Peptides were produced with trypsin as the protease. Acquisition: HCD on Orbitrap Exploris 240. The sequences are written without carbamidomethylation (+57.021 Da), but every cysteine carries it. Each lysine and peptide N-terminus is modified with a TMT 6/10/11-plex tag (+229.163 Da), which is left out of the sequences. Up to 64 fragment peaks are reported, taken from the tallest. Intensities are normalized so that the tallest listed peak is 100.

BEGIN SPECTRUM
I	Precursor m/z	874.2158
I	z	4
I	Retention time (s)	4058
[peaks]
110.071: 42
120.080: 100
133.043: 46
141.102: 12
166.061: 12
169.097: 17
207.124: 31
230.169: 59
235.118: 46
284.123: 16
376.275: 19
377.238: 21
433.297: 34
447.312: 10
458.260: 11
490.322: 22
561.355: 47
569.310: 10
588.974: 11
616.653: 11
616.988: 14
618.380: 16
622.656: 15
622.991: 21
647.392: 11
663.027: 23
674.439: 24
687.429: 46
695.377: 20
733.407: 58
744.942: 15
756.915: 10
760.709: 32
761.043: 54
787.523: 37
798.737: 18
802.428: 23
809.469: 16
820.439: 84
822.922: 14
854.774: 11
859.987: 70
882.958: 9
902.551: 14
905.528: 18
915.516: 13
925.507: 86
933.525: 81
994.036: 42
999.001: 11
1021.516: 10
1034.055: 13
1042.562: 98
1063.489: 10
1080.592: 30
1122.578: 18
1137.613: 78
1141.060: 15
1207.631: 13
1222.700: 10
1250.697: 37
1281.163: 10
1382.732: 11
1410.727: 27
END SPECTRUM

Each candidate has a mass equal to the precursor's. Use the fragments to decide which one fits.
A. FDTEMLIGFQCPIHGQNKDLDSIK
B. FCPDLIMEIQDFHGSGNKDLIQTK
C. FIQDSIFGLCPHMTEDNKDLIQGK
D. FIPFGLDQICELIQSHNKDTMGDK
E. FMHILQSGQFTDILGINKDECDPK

Option C, FIQDSIFGLCPHMTEDNKDLIQGK. Tally of matched b and y ions: 2 for A, 2 for B, 29 for C, 3 for D and 2 for E.

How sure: 99%
Annotated peaks: {"H immonium": 110.071, "F immonium": 120.080, "C(cam) immonium": 133.043, "internal-PH-CO": 207.124, "whole tag": 230.169, "internal-PH": 235.118, "y_1": 376.275, "b_1": 377.238, "y_2": 433.297, "b_2": 490.322, "y_3": 561.355, "b_3": 618.380, "y_13^3+": 663.027, "y_4": 674.439, "y_8^2+": 687.429, "y_14^3+": 695.377, "b_4": 733.407, "y_9^2+": 744.942, "y_5": 787.523, "b_5-H2O": 802.428, "y_10^2+": 809.469, "b_5": 820.439, "b_12^2+": 822.922, "y_11^2+": 859.987, "y_6": 902.551, "a_6": 905.528, "b_6-H2O": 915.516, "y_12^2+": 925.507, "b_6": 933.525, "y_13^2+": 994.036, "y_14-NH3^2+": 1034.055, "y_14^2+": 1042.562, "b_7": 1080.592, "y_15^2+": 1122.578, "b_8": 1137.613, "y_17^2+": 1207.631, "a_9": 1222.700, "b_9": 1250.697, "y_18^2+": 1281.163, "a_10": 1382.732, "b_10": 1410.727}